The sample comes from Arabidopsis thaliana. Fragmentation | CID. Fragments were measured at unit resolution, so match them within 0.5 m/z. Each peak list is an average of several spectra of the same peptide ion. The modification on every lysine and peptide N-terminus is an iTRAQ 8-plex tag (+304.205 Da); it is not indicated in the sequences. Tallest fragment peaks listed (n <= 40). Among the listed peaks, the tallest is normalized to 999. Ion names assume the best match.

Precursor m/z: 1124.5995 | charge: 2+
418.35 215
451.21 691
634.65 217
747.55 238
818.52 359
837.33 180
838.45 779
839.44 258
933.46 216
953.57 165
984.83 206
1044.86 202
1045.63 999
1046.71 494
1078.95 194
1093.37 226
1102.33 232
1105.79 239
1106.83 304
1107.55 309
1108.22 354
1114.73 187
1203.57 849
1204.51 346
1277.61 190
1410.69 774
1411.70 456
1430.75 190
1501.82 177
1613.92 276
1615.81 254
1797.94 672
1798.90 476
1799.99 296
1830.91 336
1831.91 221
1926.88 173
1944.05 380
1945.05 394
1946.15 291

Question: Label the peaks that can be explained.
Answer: 418.35 (b1); 451.21 (y1); 747.55 (b4); 818.52 (b5); 838.45 (y5); 839.44 (y5 13C); 953.57 (y6); 1045.63 (b7); 1046.71 (b7 13C); 1114.73 (b8-18); 1203.57 (y8); 1204.51 (y8 13C); 1277.61 (b9-18); 1410.69 (b10); 1411.70 (b10 13C); 1430.75 (y10); 1501.82 (y11); 1797.94 (b14); 1798.90 (b14 13C); 1830.91 (y14); 1831.91 (y14 13C)

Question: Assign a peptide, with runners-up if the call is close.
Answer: ISELANISYDSANDK [99%]

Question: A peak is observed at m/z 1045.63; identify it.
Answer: At m/z 1045.63 the ion is b7, which denotes the first 7 residues (ISELANI), charge 1+.

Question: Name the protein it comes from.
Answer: Alanine--tRNA ligase, chloroplastic/mitochondrial (EMB86, Q9FFC7), residues 327 to 341.

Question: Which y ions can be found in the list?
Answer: y1, y5, y6, y8, y10, y11 and y14.